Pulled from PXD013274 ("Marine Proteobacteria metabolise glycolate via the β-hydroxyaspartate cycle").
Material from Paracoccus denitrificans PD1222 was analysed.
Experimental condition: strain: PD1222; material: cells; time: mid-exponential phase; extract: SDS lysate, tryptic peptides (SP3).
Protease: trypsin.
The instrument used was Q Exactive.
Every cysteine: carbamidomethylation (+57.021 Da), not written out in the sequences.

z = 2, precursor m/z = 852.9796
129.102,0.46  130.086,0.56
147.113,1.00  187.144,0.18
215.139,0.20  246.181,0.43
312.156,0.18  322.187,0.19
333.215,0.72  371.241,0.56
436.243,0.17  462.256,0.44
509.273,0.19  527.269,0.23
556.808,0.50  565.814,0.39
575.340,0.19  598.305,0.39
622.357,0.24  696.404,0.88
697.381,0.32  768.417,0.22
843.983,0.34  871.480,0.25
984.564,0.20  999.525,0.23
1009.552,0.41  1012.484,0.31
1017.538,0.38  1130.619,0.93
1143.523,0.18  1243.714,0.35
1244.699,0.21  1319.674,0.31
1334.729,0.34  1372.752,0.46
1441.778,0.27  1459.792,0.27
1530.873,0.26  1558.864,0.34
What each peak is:
147.113 → y1
1130.619 → b10
696.404 → b6
333.215 → y3
130.086 → y1-NH3
371.241 → b3
556.808 → b10-H2O^2
1372.752 → b12
129.102 → y1-H2O
462.256 → y4
246.181 → y2
1009.552 → y9
565.814 → b10^2
1017.538 → b9
1243.714 → b11
1558.864 → b14
1334.729 → y12
843.983 → p-H2O^2
1459.792 → b13
1441.778 → b13-H2O
622.357 → b11^2
999.525 → b9-H2O
215.139 → b2
575.340 → y5
509.273 → b9^2
187.144 → a2
Top hit: TLRPIDYGTLIESVK
Probability: 99%
Theoretical neutral mass: 1703.9458 Da | Mass error: -0.7 ppm | Matched intensity: 77% | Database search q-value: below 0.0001